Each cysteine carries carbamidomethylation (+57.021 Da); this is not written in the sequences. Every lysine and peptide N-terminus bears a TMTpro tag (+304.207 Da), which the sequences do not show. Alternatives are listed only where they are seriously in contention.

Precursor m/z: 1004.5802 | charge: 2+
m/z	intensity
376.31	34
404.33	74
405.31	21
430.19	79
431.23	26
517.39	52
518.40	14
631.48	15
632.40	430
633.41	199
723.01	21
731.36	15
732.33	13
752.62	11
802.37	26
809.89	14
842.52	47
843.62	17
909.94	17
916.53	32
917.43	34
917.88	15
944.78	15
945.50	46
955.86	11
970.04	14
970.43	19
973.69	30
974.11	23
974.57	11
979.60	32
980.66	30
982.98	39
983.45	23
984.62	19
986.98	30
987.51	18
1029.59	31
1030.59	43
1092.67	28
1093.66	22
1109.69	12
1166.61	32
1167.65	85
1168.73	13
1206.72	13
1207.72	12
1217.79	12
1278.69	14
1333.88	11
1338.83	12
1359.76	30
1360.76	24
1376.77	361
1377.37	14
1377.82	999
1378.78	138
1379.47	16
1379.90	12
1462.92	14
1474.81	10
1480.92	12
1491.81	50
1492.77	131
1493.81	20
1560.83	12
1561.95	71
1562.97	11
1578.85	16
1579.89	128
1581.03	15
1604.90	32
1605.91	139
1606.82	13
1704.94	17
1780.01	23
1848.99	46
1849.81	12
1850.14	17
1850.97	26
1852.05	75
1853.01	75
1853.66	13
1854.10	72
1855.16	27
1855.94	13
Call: VIDPLHLNATTVPGTR
ID confidence: 99%
Cleavages seen: 8 of 15 | Taxon: Streptomyces formicae | Stretches of unproven order: P4-L5, A9-V12, P13-R16
Annotated peaks: 430.19 is y4; 802.37 is y8; 916.53 is y9; 1029.59 is y10; 1166.61 is y11; 1376.77 is y13; 1491.81 is y14; 1604.90 is y15; 404.33 is b1; 517.39 is b2; 632.40 is b3; 842.52 is b5; 979.60 is b6; 1092.67 is b7; 1206.72 is b8; 1359.76 is y13-NH3; 1561.95 is b12-NH3; 376.31 is a1; 405.31 is b1 M+1; 431.23 is y4 M+1; 518.40 is b2 M+1; 633.41 is b3 M+1; 843.62 is b5 M+1; 1093.66 is b7 M+1; 1207.72 is b8 M+1; 1562.97 is b12-NH3 M+1

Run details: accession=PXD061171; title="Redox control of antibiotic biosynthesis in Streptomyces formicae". Sample species: Streptomyces formicae. Conditions of this sample: material: whole-cell biomass; medium: SFM agar; time: 5 days growth. The digestion used trypsin. Note that the data were acquired on Orbitrap Eclipse with CID fragmentation. Fragments were measured at unit resolution, so match them within 0.5 m/z.